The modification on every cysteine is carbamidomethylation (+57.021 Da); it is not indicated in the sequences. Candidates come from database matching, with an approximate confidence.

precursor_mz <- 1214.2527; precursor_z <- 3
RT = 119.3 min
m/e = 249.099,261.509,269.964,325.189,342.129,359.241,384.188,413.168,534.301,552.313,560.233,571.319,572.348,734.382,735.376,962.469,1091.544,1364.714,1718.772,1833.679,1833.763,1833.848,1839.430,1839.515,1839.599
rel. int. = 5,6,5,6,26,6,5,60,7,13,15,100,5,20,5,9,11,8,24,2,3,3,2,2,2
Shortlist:
- (pyro)-QTEAFPGLGINPSQATLVDPNSDDVEDLYPDIAR (prob. 90%)
Chemical formula: C159H242N40O58
Calculated monoisotopic mass: 3639.7217 Da
Error: +4.0 ppm
Source protein: NACHT domain-containing protein (SMACR_08827, A0A8S8ZBM0)
Taxon: Sordaria macrospora
Order not shown by the fragments: Q1-E3, P6-V18, P20-V25, E26-L28, P30-D31, I32-R34
Peak identities: internal INP at 325.189, b3 at 342.129, y3 at 359.241, internal PSQA at 384.188, b4 at 413.168, internal PGLGIN at 552.313, b5 at 560.233, y5 at 571.319, y6 at 734.382, y9 at 1091.544, y15 at 1718.772, y16 at 1833.848

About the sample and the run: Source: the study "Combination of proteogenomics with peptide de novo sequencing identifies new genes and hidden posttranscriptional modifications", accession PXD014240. The origin of the sample is Sordaria macrospora. Conditions of this sample: strain: R19027 (wild type); genotype: wild type; genome: PRJNA391581; material: mycelium; time: 7 days; medium: BMM liquid medium; method: trypsin digestion, pH 8. Proteins were cut into peptides with trypsin.